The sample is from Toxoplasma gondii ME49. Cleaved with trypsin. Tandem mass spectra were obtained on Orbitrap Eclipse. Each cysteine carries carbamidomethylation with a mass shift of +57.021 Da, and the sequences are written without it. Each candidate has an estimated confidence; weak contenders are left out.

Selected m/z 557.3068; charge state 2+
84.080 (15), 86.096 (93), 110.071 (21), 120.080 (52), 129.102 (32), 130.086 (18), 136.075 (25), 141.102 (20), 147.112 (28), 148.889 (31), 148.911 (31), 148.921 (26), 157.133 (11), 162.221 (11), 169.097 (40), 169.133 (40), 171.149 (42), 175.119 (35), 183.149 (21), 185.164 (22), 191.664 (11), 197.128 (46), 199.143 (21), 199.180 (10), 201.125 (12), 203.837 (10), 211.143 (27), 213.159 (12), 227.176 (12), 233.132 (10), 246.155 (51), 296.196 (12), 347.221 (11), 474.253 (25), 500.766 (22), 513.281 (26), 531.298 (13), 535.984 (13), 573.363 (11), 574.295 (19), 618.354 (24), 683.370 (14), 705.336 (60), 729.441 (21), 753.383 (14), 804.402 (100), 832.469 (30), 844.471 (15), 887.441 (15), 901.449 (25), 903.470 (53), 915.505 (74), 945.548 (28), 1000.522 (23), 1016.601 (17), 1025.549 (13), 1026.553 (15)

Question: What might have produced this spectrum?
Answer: IPVVMNVDAR
Confidence: almost certain

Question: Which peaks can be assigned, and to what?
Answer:
ion	m/z
Imm-L/I	86.096
y1	175.119
a2	183.149
b2	211.143
y2	246.155
int PVV	296.196
y9^2	500.766
y5	574.295
y6	705.336
y7	804.402
y8	903.470
y9	1000.522

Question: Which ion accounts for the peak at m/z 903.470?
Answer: You are looking at y8 at m/z 903.470, which corresponds to the last 8 residues (VVMNVDAR), charge 1+.

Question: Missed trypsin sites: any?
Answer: Missed cleavages: none.